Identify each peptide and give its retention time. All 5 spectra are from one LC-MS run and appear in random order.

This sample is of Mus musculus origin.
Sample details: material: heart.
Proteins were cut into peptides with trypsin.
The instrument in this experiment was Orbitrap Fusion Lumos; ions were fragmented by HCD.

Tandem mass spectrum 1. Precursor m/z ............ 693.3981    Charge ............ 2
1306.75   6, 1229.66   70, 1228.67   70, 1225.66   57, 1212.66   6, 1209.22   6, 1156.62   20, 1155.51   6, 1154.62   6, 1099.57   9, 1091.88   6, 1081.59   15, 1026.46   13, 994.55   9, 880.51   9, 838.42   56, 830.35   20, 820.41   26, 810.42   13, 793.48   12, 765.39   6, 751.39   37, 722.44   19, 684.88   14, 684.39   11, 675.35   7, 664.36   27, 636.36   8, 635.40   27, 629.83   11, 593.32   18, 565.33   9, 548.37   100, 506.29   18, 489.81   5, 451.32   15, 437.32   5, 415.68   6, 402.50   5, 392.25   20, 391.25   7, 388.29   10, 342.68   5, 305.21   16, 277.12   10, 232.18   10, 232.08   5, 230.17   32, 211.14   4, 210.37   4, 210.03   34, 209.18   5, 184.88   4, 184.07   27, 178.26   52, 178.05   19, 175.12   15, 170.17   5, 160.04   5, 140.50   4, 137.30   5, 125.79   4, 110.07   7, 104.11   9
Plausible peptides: {"[TMTpro]-SNSASSPK[TMTpro]": "secure, 99%"}
Fragment assignments: y1+ 451.32 | y2+ 548.37 | y3+ 635.40 | y4+ 722.44 | y5+ 793.48 | y6+ 880.51 | y7+ 994.55 | b1+ 392.25 | b2+ 506.29 | b3+ 593.32 | b4+ 664.36 | b5+ 751.39 | b6+ 838.42 | b6-H2O+ 820.41 | a3+ 565.33 | a4+ 636.36 | a6+ 810.42 | p-H2O++ 684.39 | p-NH3++ 684.88 | tag ion 305.21
RT: 13.9 min

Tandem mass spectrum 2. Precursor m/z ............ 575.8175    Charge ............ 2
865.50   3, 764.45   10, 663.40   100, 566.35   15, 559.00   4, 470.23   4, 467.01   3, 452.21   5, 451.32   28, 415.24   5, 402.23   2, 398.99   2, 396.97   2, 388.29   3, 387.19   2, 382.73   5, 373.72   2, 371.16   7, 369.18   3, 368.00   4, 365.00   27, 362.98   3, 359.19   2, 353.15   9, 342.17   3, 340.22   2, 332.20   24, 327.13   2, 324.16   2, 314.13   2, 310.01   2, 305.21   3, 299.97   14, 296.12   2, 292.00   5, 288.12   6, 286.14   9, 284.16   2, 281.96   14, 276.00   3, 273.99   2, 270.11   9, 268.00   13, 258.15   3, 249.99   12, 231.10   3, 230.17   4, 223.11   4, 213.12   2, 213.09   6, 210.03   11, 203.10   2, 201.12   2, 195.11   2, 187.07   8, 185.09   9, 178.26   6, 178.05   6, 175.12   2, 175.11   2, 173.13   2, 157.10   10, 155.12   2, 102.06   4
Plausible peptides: {"VGETTPDK[TMTpro]": "secure, 99%"}
Fragment assignments: y1+ 451.32 | y2+ 566.35 | y3+ 663.40 | y4+ 764.45 | y4++ 382.73 | y5+ 865.50 | b2+ 157.10 | b3+ 286.14 | b4+ 387.19 | y4-H2O++ 373.72 | b4-H2O+ 369.18 | b5-H2O+ 470.23 | a3+ 258.15 | a4+ 359.19 | internal-TT-CO 175.11 | internal-PD-CO 185.09 | internal-GE 187.07 | internal-TT 203.10 | internal-PD 213.09 | internal-ET 231.10 | internal-GET-H2O 270.11 | internal-GET 288.12 | internal-TPD-H2O 296.12 | internal-TPD 314.13 | imm(E) 102.06 | tag ion 305.21
RT: 13.3 min

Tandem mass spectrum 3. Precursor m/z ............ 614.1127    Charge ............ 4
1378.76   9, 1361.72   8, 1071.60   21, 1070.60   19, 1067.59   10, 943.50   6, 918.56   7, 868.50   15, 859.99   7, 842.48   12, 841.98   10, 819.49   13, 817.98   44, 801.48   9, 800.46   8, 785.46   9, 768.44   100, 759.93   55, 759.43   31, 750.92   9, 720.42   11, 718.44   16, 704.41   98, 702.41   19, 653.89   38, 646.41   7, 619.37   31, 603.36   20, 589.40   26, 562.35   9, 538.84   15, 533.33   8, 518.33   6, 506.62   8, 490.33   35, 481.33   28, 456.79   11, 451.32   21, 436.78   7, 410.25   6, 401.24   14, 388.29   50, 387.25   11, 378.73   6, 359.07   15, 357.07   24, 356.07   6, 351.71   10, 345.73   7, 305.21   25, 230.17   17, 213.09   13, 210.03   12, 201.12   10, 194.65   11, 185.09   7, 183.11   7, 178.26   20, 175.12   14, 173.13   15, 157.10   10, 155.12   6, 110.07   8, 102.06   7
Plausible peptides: {"VGK[TMTpro]ETVQTTEDQILK[TMTpro]R": "secure, 99%"}
Fragment assignments: y1+ 175.12 | y5++ 481.33 | y6++ 538.84 | y7++ 603.36 | y8++ 653.89 | y9++ 704.41 | y10++ 768.44 | y11++ 817.98 | y12++ 868.50 | y15+++ 785.46 | b2+ 157.10 | b3+ 589.40 | b4+ 718.44 | b5+ 819.49 | b5++ 410.25 | b6+ 918.56 | y10-H2O++ 759.43 | y10-NH3++ 759.93 | y12-NH3++ 859.99 | b5-H2O+ 801.48 | b5-H2O++ 401.24 | internal-TV-CO 173.13 | internal-TV-H2O 183.11 | internal-TV 201.12 | internal-GK[TMTpro] 490.33 | internal-K[TMTpro]E 562.35 | internal-GK[TMTpro]E 619.37 | internal-GK[TMTpro]ET 720.42 | imm(E) 102.06 | tag ion 305.21
RT: 45.0 min

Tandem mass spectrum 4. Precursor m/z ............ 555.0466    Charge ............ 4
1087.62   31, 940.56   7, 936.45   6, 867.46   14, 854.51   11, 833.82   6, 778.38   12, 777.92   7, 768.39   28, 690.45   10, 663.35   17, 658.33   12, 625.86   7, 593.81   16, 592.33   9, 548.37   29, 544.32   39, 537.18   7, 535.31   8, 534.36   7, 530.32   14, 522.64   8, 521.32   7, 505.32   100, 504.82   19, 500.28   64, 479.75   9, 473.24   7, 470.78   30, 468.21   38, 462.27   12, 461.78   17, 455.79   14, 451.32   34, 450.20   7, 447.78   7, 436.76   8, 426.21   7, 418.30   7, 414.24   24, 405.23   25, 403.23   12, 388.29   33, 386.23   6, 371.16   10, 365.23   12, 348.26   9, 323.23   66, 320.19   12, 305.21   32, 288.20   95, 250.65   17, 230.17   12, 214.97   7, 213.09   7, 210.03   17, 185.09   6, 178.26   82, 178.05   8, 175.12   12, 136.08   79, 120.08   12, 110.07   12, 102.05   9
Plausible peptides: {"EQHK[TMTpro]LFPPSADYPDLR": "secure, 99%"}
Fragment assignments: y1+ 175.12 | y2+ 288.20 | y3+ 403.23 | y4+ 500.28 | y4++ 250.65 | y5+ 663.35 | y6+ 778.38 | y8+ 936.45 | b4++ 414.24 | b5+ 940.56 | b5++ 470.78 | b6+ 1087.62 | b6++ 544.32 | b11++ 777.92 | b4-H2O++ 405.23 | b5-H2O++ 461.78 | b5-NH3++ 462.27 | b6-H2O++ 535.31 | a1+ 102.05 | internal-PS 185.09 | internal-PD 213.09 | internal-PSAD 371.16 | internal-PPSAD 468.21 | imm(H) 110.07 | imm(F) 120.08 | imm(Y) 136.08 | tag ion 305.21
RT: 50.1 min

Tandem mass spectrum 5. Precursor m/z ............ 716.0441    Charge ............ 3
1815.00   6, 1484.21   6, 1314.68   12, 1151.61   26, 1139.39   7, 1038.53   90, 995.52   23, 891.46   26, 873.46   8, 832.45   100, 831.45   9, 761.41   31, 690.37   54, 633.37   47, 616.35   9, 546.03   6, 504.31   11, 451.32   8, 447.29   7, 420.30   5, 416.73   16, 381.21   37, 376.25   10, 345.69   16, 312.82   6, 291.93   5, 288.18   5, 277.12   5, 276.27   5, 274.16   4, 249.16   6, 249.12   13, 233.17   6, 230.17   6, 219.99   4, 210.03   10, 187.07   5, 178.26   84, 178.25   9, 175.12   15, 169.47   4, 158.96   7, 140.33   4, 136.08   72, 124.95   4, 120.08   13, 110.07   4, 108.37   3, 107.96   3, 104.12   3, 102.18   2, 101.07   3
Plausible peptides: {"[TMTpro]-AAGADAAYIFEEPFTIR": "secure, 99%"}
Fragment assignments: y1+ 175.12 | y5+ 633.37 | y7+ 891.46 | y8+ 1038.53 | y9+ 1151.61 | y10+ 1314.68 | b1+ 376.25 | b2+ 447.29 | b3+ 504.31 | b5+ 690.37 | b6+ 761.41 | b7+ 832.45 | b8+ 995.52 | y5-NH3+ 616.35 | y7-H2O+ 873.46 | internal-AD 187.07 | internal-FT 249.12 | internal-FE 277.12 | imm(F) 120.08 | imm(Y) 136.08
RT: 96.0 min